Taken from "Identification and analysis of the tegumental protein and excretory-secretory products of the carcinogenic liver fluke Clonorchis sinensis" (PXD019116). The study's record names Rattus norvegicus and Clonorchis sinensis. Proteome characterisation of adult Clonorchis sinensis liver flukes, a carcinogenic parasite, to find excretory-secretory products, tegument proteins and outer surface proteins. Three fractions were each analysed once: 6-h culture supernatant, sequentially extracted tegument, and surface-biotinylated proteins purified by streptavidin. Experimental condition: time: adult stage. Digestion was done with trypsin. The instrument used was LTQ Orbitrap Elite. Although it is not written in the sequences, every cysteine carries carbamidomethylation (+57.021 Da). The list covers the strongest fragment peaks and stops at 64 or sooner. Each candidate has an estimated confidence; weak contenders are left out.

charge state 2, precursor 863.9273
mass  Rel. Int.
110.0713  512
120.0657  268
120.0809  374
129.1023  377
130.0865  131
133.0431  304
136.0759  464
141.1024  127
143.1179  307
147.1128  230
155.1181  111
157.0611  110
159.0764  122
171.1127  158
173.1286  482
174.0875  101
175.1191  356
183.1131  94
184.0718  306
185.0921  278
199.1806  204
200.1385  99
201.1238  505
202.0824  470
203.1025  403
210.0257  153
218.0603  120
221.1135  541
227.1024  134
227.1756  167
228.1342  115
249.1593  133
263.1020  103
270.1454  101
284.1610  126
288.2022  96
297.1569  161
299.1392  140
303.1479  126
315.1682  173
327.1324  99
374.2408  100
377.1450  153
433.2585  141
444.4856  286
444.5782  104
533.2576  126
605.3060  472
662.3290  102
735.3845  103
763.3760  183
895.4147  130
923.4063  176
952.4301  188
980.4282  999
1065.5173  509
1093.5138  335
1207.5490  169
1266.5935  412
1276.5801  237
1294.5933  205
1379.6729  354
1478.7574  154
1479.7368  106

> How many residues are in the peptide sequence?
Length: 16 residues.

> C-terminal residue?
It is threonine (T).

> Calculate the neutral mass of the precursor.
From (m/z − 1.00728) × 2 we get 1725.840 Da.

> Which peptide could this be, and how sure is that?
IYRGDGTCGINSIVTT
Chance of being right: 0.99

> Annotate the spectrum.
120.0657 → y1
133.0431 → Imm-C(cam)
136.0759 → Imm-Y
203.1025 → y2-H2O
221.1135 → y2
249.1593 → a2
297.1569 → int. INS-H2O
315.1682 → int. INS
433.2585 → b3
605.3060 → b5
662.3290 → b6
735.3845 → a7
763.3760 → b7
895.4147 → a8
923.4063 → b8
952.4301 → a9
980.4282 → b9
1065.5173 → y10
1093.5138 → b10
1207.5490 → b11
1266.5935 → a12
1276.5801 → b12-H2O
1294.5933 → b12

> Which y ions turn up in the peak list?
y1, y2 and y10.

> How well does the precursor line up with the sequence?
The theoretical m/z is 863.9251, which gives an error of +2.6 ppm.

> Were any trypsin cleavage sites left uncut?
Yes; the enzyme missed 1, after R3.

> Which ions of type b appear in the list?
b3, b5, b6, b7, b8, b9, b10, b11 and b12.